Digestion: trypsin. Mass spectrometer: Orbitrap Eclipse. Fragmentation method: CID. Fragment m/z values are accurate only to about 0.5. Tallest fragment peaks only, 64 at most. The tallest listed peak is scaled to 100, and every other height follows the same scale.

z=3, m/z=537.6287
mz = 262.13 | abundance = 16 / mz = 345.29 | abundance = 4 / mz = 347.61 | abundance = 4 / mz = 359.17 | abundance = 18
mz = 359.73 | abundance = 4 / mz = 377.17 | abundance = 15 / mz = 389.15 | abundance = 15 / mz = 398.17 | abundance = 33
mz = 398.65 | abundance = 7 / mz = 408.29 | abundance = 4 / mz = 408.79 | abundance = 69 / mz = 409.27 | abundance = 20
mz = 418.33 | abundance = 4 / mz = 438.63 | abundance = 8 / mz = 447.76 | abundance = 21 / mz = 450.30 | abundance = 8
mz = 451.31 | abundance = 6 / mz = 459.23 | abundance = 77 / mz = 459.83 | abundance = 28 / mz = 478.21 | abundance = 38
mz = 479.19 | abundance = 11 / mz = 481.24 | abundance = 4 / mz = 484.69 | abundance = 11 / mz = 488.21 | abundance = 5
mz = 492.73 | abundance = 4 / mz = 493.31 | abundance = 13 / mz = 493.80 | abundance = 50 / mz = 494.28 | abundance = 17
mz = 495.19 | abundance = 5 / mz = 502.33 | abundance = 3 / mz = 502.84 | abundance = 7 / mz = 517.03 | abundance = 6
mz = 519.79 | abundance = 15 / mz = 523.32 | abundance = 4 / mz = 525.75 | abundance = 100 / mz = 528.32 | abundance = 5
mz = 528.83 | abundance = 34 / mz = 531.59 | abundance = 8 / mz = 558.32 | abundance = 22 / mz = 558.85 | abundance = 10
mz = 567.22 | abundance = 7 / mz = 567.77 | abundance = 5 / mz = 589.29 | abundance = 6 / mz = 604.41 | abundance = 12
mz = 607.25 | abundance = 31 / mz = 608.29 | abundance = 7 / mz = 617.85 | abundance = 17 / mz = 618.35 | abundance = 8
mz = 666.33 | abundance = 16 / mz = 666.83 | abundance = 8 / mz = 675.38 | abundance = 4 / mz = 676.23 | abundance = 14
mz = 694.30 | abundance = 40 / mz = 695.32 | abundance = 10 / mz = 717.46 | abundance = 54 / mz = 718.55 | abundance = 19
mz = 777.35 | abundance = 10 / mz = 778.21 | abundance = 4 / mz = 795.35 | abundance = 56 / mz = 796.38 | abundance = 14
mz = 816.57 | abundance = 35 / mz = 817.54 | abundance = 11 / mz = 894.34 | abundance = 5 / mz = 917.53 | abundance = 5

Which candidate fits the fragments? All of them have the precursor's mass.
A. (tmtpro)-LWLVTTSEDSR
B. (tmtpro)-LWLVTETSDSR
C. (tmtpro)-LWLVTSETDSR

Option C, (tmtpro)-LWLVTSETDSR. Matches (b and y ions) = 13 for A, 13 for B and 15 for C.

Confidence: 0.99
Interpreted peaks: 262.13 = y2 | 377.17 = y3 | 478.21 = y4 | 607.25 = y5 | 694.30 = y6 | 347.61 = y6 2+ | 795.35 = y7 | 398.17 = y7 2+ | 894.34 = y8 | 447.76 = y8 2+ | 418.33 = b1 | 604.41 = b2 | 717.46 = b3 | 816.57 = b4 | 917.53 = b5 | 459.23 = b5 2+ | 502.84 = b6 2+ | 617.85 = b8 2+ | 675.38 = b9 2+ | 359.17 = y3-H2O | 777.35 = y7-H2O | 389.15 = y7-H2O 2+ | 450.30 = b5-H2O 2+ | 493.80 = b6-H2O 2+ | 558.32 = b7-H2O 2+ | 666.33 = b9-H2O 2+ | 531.59 = precursor-H2O 3+ | 479.19 = y4 13C | 608.29 = y5 13C | 695.32 = y6 13C | 718.55 = b3 13C | 778.21 = y7-H2O 13C | 796.38 = y7 13C | 817.54 = b4 13C